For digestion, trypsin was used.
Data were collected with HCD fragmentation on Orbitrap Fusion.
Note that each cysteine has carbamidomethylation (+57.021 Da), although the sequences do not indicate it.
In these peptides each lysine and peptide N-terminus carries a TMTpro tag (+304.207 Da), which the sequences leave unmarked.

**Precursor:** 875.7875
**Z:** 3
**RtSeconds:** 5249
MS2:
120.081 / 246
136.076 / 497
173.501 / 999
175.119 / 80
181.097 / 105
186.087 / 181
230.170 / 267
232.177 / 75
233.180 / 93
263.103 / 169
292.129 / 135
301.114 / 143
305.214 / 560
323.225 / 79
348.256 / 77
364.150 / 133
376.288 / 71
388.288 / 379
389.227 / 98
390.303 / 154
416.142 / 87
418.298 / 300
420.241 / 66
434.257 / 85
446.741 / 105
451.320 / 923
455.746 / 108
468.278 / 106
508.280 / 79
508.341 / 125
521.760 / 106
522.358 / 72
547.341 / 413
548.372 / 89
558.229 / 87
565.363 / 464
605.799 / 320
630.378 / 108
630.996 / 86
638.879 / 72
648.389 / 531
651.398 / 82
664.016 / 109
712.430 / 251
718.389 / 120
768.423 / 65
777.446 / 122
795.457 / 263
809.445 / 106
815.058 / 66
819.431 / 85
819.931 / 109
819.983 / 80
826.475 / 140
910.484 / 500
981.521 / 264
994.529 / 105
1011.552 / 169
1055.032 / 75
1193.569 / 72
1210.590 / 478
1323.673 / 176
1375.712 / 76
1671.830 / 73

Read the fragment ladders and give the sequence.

Precursor record: m/z 875.7875 | charge 3+ | neutral mass 2624.341 Da.

y series, read from the C-terminus, beginning at water plus a proton (19.018):
y1 451.320: +432.302 = K(+304.21)
y2 565.363: +114.043 = N
y3 712.430: +147.067 = F
y4 826.475: +114.045 = N
y6 1011.552: +185.077 = maybe A + N, or G + Q; order not shown
Step from the last y ion to MH+: 1613.80 = an unresolved gap

b series read N-terminus first; origin at a proton (1.007):
b1 418.298: +417.291 = L/I with the terminal +304.21
b2 547.341: +129.043 = E
b3 648.389: +101.048 = T
b4 795.457: +147.068 = F
b5 910.484: +115.027 = D
b6 981.521: +71.037 = A
b8 1210.590: +229.069 = maybe D + N; order not shown
b9 1323.673: +113.083 = L/I
b(n) 1671.830: +348.157 = an unresolved gap

Given the precursor mass, the b ion at 1323.673 and the y ion at 1011.552 break bonds that are 291.13 apart: maybe Q + Y; order not shown
Given the precursor mass, the b ion at 1671.830 and the y ion at 1011.552 break bonds that are 57.03 apart: G
Given the precursor mass, the b ion at 1671.830 and the y ion at 826.475 break bonds that are 128.05 apart: Q

Sequence with mass gaps: LETFDA[gap 229.069]L[gap 291.13]GQNFNK. L = Leu or Ile.

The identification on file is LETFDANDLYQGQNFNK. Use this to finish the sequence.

The gap of 229.069 is ND, calculated 229.070.
The gap of 291.13 is YQ, calculated 291.122.
Peptide mass: 2624.337 Da (calculated).

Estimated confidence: very strong
Ions assigned: 120.081 = immonium F, 136.076 = immonium Y, 186.087 = int. AN, 263.103 = int. FD, 292.129 = int. YQ, 301.114 = int. DAN, 305.214 = tag ion, 364.150 = int. TFD, 390.303 = a1, 416.142 = int. DAND, 418.298 = b1, 451.320 = y1, 547.341 = b2, 565.363 = y2, 630.378 = b3-H2O, 648.389 = b3, 712.430 = y3, 777.446 = b4-H2O, 795.457 = b4, 809.445 = y4-NH3, 826.475 = y4, 910.484 = b5, 981.521 = b6, 994.529 = y6-NH3, 1011.552 = y6, 1193.569 = b8-NH3, 1210.590 = b8, 1323.673 = b9, 1671.830 = b12